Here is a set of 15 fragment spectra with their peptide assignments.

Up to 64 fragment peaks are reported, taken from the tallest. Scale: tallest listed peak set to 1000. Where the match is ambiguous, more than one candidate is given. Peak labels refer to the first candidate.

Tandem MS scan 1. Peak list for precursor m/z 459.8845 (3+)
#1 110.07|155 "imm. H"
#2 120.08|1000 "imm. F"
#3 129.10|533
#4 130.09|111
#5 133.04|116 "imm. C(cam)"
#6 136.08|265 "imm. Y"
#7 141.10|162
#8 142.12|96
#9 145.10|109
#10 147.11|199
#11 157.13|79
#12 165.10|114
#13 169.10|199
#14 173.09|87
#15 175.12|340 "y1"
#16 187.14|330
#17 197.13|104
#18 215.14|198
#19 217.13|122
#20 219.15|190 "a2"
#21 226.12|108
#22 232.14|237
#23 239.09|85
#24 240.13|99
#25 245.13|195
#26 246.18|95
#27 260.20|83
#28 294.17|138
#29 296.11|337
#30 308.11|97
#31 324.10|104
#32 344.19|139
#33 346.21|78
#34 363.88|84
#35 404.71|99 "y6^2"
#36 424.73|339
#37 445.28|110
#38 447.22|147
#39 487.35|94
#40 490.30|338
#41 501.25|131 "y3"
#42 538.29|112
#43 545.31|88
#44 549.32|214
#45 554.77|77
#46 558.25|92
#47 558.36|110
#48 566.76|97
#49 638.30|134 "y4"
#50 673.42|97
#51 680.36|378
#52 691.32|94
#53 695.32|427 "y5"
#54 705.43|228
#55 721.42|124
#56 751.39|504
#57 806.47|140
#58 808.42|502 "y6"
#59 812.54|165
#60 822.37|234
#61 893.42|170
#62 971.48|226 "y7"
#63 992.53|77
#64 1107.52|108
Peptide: VFC[Carbamidomethyl]YLGHYYR (0.99)
Calculated mass: 1376.6336 Da
Matched intensity: 30%
Protein: Superkiller complex protein 3 (SKIC3, Q6PGP7)
Stretches of unproven order: V1-C3

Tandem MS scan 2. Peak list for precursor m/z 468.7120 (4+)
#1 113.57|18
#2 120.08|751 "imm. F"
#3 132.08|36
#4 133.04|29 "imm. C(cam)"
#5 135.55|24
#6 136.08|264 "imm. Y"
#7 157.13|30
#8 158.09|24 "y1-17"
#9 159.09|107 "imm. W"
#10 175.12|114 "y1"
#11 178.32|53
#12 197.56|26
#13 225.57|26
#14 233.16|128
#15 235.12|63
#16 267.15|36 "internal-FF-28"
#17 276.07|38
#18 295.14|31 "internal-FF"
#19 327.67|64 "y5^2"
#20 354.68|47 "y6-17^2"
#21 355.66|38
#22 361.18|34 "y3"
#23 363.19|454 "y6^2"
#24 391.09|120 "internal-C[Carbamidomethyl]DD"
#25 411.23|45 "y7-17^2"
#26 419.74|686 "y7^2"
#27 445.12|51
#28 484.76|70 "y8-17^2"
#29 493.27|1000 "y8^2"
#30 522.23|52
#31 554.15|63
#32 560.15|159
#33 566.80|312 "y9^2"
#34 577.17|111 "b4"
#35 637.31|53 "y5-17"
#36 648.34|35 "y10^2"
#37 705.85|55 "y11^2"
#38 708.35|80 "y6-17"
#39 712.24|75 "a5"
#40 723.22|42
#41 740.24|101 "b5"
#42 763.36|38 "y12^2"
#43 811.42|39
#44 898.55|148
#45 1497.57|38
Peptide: WC[Carbamidomethyl]DDYFFIAHRGER (0.99)
Calculated mass: 1870.8209 Da
Matched intensity: 82%
Protein: Oxygen-dependent coproporphyrinogen-III oxidase, mitochondrial (CPOX, P36551)
Stretches of unproven order: W1-C2, H10-R11, G12-E13

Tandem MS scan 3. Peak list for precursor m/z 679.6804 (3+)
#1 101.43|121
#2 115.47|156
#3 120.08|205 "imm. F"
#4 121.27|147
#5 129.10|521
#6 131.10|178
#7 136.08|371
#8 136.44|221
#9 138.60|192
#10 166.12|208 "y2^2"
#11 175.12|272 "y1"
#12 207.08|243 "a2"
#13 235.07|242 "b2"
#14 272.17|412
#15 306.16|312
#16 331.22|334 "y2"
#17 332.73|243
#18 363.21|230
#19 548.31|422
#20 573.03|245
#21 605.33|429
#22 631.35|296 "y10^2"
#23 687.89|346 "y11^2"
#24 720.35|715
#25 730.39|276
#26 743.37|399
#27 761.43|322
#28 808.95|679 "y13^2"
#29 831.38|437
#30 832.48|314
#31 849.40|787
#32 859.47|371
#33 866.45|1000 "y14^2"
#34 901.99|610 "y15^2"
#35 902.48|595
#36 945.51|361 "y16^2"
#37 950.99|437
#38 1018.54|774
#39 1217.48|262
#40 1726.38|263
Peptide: M[Oxidation]SADNQLQVIFITNDRR (0.99)
Calculated mass: 2036.0109 Da
Matched intensity: 32%
Protein: Exosome complex exonuclease RRP44 (DIS3, Q9Y2L1)
Stretches of unproven order: N5-Q6, Q8-D15

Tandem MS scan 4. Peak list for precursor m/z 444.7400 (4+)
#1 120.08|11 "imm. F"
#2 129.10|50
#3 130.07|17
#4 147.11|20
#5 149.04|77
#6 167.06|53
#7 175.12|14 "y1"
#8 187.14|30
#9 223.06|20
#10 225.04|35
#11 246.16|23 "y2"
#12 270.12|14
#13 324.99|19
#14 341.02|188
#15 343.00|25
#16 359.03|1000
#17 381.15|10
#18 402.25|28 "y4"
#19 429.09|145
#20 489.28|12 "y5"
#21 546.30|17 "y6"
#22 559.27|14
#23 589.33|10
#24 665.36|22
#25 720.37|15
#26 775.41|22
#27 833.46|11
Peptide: VKVTFKDEPGEGSGVAR (0.90)
Calculated mass: 1774.9214 Da
Matched intensity: 6%
Protein: E3 ubiquitin-protein ligase UBR5 (UBR5, O95071)
Stretches of unproven order: V1-E11, G14-V15

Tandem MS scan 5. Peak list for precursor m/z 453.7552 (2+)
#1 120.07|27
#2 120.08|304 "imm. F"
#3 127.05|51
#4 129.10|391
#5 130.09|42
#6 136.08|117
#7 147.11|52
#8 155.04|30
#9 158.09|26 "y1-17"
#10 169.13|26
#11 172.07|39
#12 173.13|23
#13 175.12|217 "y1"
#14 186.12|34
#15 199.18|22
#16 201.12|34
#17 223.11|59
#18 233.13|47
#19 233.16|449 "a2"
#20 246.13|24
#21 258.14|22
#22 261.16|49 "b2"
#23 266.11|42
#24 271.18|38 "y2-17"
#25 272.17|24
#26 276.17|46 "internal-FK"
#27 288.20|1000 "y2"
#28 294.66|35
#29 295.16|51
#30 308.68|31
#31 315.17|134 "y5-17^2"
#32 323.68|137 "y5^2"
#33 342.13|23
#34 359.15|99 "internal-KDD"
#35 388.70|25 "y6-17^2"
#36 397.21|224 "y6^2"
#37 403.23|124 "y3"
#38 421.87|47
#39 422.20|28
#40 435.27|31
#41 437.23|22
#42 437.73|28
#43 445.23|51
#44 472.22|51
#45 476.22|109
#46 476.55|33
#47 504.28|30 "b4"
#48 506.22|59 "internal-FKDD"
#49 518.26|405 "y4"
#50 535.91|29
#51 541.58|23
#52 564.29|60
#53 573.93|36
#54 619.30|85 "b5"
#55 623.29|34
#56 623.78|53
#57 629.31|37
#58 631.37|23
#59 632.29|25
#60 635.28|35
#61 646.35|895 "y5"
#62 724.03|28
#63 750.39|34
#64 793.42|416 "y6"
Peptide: LFKDDIR (0.99)
Calculated mass: 905.4971 Da
Matched intensity: 70%
Protein: SUMO-activating enzyme subunit 2 (UBA2, Q9UBT2)
Stretches of unproven order: none

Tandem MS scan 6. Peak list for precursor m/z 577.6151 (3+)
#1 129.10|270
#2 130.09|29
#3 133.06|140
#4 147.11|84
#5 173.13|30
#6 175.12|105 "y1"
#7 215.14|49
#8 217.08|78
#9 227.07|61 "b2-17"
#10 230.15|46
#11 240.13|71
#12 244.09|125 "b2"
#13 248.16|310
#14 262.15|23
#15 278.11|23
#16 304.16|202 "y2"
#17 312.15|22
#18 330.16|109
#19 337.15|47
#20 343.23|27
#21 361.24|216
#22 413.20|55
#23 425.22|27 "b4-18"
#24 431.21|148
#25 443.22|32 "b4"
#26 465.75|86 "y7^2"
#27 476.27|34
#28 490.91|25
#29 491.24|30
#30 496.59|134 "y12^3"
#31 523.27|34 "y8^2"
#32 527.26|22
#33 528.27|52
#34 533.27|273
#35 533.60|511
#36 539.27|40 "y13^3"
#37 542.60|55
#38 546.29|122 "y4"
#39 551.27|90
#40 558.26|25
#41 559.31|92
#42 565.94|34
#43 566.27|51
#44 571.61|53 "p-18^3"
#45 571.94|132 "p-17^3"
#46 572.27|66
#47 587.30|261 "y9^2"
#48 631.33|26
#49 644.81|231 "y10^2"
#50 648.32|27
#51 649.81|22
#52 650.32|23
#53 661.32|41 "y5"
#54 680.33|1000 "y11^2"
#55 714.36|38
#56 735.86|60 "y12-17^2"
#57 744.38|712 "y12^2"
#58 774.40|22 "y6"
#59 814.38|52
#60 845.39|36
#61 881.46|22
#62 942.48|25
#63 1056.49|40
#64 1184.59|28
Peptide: DQKADQDRLDLEER (0.99)
Calculated mass: 1729.8231 Da
Matched intensity: 50%
Protein: Structural maintenance of chromosomes protein 1A (SMC1A, Q14683)
Stretches of unproven order: L11-E12

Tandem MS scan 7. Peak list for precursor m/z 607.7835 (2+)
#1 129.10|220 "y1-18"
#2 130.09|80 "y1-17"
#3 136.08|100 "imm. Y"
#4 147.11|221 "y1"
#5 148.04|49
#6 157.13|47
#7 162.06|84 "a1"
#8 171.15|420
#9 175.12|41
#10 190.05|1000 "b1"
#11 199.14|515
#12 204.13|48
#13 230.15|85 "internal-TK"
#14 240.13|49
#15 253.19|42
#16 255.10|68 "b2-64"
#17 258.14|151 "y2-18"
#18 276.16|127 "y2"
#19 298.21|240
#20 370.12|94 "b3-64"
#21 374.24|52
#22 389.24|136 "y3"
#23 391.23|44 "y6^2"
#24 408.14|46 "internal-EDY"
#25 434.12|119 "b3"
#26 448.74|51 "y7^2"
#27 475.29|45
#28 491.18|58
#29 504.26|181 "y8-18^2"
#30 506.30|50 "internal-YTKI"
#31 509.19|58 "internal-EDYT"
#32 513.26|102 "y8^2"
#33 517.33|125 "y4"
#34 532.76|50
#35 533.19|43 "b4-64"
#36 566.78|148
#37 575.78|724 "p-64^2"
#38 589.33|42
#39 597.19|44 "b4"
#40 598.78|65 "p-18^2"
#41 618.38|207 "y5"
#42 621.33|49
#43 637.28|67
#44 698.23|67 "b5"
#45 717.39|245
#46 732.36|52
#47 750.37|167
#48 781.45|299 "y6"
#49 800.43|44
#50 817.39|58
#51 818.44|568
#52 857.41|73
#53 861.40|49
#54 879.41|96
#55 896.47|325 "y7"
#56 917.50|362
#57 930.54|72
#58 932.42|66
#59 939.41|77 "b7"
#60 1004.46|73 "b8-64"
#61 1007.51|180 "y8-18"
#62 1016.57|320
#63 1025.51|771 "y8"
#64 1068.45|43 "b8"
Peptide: [Acetyl]-M[Oxidation]EDYTKIEK (0.99)
Calculated mass: 1213.5537 Da
Matched intensity: 59%
Protein: Cyclin-dependent kinase 1 (CDK1, P06493)
Stretches of unproven order: none

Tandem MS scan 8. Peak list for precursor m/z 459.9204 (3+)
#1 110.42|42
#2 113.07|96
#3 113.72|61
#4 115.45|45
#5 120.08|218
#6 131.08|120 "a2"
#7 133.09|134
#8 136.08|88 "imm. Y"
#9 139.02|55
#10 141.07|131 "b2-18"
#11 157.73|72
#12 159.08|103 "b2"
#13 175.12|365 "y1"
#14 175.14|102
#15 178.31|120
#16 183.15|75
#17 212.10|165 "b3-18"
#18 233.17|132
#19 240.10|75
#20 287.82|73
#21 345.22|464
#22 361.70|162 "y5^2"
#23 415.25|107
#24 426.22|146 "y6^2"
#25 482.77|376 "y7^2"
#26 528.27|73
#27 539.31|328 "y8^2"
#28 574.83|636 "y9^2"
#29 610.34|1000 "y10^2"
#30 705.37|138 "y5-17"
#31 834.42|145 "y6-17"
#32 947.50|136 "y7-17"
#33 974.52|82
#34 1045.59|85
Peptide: GTAAILEYLRDR (0.99)
Calculated mass: 1376.7412 Da
Matched intensity: 66%
Protein: Leucine-rich repeat-containing protein 40 (LRRC40, Q9H9A6)
Stretches of unproven order: G1-T2, Y8-D11

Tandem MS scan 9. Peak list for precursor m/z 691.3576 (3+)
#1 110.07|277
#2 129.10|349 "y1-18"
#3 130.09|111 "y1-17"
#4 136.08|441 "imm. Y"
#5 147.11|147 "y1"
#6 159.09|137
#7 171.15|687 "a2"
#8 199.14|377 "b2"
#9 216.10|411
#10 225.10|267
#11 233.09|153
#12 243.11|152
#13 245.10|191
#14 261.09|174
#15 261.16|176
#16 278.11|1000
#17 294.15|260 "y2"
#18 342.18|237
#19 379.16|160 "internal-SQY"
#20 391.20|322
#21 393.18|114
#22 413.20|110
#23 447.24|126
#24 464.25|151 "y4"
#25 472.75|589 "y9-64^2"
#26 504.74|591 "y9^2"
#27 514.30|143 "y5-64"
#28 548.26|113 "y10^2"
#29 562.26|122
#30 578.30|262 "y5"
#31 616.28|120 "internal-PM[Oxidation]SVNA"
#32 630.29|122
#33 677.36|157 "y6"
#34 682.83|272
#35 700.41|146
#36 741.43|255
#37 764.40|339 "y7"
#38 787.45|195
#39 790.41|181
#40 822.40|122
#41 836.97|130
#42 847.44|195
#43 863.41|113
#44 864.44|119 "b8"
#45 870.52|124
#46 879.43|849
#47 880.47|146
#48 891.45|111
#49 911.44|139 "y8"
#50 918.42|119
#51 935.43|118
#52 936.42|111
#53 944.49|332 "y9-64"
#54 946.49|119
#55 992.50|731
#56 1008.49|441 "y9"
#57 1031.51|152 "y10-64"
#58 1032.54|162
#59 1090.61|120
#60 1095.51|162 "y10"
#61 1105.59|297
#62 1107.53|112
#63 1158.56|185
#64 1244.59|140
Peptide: VVSQYSSLLSPM[Oxidation]SVNAVM[Oxidation]K (0.90)
Calculated mass: 2071.0330 Da
Matched intensity: 41%
Protein: T-complex protein 1 subunit delta (CCT4, P50991)
Stretches of unproven order: S3-L8, A16-V17

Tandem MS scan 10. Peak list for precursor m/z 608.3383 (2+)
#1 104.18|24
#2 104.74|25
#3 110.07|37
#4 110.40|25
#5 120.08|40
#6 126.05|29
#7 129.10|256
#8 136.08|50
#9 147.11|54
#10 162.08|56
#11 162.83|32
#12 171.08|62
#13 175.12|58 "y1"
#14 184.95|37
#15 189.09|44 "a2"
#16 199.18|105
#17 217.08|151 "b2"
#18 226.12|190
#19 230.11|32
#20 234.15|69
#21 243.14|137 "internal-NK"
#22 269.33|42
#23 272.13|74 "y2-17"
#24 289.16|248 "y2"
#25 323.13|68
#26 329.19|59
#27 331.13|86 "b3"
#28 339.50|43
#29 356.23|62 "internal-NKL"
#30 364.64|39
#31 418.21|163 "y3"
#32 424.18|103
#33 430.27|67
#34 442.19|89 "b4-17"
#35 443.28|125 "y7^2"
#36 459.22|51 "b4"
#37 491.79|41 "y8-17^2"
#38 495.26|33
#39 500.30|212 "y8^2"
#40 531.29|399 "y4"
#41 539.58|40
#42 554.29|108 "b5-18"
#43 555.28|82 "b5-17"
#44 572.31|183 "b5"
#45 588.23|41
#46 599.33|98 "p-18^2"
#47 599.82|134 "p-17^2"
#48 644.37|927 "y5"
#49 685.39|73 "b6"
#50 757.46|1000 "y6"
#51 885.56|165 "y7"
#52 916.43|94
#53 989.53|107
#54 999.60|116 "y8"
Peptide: TDNKLLLENR (0.99)
Calculated mass: 1214.6619 Da
Matched intensity: 72%
Protein: Protein pelota homolog (PELO, Q9BRX2)
Stretches of unproven order: T1-D2

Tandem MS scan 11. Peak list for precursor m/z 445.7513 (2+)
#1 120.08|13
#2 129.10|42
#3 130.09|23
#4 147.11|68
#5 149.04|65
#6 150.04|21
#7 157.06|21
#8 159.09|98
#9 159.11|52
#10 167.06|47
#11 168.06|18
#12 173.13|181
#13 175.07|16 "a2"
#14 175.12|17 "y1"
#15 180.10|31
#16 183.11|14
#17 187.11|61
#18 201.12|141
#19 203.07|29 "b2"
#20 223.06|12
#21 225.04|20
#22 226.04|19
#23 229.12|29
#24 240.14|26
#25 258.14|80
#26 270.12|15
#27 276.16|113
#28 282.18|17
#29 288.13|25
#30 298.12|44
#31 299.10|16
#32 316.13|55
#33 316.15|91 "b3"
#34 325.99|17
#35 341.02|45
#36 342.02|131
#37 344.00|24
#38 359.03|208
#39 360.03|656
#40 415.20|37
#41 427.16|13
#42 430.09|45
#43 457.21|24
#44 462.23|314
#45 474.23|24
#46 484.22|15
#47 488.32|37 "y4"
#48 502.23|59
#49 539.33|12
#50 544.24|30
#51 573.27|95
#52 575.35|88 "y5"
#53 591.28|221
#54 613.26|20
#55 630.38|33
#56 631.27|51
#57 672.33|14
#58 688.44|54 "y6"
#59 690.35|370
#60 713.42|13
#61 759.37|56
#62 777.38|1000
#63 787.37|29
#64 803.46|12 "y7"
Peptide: SDLSTLVR (0.90)
Calculated mass: 889.4869 Da
Matched intensity: 7%
Protein: S-phase kinase-associated protein 2 (SKP2, Q13309)
Stretches of unproven order: T5-V7

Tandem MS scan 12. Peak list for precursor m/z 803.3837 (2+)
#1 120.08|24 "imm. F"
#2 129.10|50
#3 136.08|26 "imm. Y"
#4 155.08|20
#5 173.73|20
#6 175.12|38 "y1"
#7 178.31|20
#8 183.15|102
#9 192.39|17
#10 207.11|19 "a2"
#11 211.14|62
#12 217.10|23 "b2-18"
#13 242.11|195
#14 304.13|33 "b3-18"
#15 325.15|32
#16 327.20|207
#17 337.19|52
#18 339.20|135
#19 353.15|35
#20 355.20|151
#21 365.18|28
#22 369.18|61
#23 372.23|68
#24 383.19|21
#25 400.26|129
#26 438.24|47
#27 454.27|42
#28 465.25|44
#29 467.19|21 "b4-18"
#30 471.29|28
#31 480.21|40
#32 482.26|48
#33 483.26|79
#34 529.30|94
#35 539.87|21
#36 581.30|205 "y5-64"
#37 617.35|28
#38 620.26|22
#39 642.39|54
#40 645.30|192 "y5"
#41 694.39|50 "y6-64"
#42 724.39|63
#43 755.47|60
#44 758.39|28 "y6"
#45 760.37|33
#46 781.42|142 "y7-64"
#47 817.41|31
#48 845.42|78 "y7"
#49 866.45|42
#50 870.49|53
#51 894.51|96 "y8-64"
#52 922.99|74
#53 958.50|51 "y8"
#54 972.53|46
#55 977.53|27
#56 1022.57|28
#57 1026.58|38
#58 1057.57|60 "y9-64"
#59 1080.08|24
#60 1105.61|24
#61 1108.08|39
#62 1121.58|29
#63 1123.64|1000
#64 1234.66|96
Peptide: FSSYYLSLPPEM[Oxidation]R (0.90)
Calculated mass: 1604.7545 Da
Matched intensity: 23%
Protein: Asparagine synthetase [glutamine-hydrolyzing] (ASNS, P08243)
Stretches of unproven order: F1-Y5, P9-M12

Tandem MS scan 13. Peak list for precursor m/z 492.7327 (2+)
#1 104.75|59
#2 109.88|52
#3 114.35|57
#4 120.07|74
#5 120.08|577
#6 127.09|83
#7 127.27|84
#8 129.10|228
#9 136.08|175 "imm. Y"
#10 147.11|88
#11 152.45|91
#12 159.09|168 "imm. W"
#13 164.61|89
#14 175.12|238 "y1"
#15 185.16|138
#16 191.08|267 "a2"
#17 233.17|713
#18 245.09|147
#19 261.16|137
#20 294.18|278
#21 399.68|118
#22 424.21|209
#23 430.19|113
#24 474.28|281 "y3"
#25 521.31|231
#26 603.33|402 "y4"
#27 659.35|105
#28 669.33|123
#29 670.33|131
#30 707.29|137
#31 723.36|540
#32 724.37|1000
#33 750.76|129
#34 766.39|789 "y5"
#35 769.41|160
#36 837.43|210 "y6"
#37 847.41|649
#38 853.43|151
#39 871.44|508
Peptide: M[Oxidation]AYELWR (0.99)
Calculated mass: 983.4535 Da
Matched intensity: 26%
Protein: Vacuolar protein sorting-associated protein 33B (VPS33B, Q9H267)
Stretches of unproven order: L5-W6

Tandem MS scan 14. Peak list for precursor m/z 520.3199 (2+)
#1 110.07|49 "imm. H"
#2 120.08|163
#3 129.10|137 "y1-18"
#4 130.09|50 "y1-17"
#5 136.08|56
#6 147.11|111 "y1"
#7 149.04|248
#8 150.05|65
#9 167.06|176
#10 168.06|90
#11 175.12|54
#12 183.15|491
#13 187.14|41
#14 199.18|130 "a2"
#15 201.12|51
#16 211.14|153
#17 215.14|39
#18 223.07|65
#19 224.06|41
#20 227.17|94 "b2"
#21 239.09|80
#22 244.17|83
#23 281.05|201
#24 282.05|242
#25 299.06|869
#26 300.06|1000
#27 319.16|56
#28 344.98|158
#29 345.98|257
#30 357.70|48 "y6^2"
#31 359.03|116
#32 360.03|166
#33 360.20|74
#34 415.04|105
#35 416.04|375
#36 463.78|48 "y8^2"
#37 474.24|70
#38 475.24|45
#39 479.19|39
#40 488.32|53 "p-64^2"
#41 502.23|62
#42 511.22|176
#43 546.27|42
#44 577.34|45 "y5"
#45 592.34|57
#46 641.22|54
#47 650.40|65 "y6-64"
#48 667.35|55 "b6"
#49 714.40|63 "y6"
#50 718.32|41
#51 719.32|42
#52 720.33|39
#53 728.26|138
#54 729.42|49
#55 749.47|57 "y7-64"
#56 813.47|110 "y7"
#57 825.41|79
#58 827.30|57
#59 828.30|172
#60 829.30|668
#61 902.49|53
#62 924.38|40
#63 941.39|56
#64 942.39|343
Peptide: LLVHM[Oxidation]GLLK (0.90)
Calculated mass: 1038.6260 Da
Matched intensity: 12%
Protein: Ran GTPase-activating protein 1 (RANGAP1, P46060)
Stretches of unproven order: M5-G6

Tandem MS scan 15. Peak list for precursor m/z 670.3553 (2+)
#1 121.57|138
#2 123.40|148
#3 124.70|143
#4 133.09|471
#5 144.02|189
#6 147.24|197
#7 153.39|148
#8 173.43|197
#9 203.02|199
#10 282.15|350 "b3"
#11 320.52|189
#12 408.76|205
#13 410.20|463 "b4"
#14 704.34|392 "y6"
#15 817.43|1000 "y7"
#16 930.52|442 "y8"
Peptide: [Gln->pyro-Glu]-QAVQILDELAEK (0.90)
Calculated mass: 1338.7031 Da
Matched intensity: 54%
Protein: Endophilin-A2 (SH3GL1, Q99961)
Stretches of unproven order: Q1-V3, D7-K12

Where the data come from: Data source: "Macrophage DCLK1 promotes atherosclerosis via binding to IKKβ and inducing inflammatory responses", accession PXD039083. The biological source of the sample is Homo sapiens. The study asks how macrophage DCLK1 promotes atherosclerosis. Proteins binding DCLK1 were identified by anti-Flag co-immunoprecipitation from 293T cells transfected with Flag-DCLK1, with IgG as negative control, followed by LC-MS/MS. Sample conditions: strain: HEK293T; material: cell lysate immunoprecipitate; genotype: Flag-DCLK1 overexpression; extract: co-immunoprecipitation. Digest: trypsin. Instrument: Q Exactive Plus; fragmentation: HCD.